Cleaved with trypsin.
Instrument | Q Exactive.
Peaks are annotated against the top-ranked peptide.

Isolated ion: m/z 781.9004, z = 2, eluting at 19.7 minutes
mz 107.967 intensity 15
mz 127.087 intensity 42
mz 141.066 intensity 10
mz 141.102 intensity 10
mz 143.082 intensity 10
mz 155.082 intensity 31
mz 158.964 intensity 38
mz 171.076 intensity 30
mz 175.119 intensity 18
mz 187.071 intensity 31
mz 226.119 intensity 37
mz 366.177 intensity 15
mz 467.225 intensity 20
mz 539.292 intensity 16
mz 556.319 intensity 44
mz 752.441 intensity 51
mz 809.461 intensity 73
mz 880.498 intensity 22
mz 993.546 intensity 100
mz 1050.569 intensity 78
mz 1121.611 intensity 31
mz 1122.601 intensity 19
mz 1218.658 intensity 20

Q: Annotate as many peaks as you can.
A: [(175.12, "y1 +R"), (556.32, "y6"), (752.44, "y8 +PV"), (809.46, "y9 +G"), (880.50, "y10 +A"), (993.55, "y11 +P[Oxidation]"), (1050.57, "y12 +G"), (1121.61, "y13 +A"), (1218.66, "y14 +P"), (187.07, "b2 +GE"), (539.29, "y6-NH3"), (127.09, "int(GP-CO)"), (143.08, "int(GP[Oxidation]-CO)"), (155.08, "int(GP)"), (171.08, "int(GP[Oxidation])"), (226.12, "int(GPA)"), (467.23, "int(PAGP[Oxidation]AG)")]

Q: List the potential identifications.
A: GETGPAGP[Oxidation]AGPVGPVGAR
Estimated probability: 90%

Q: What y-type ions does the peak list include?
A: y1, y6, y8, y9, y10, y11, y12, y13 and y14.

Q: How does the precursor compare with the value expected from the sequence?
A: Theoretical m/z 781.8997; mass error +0.9 ppm.

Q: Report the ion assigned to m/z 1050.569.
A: At m/z 1050.569: y12, corresponding to the last 12 residues (GPAGPVGPVGAR), charge 1+.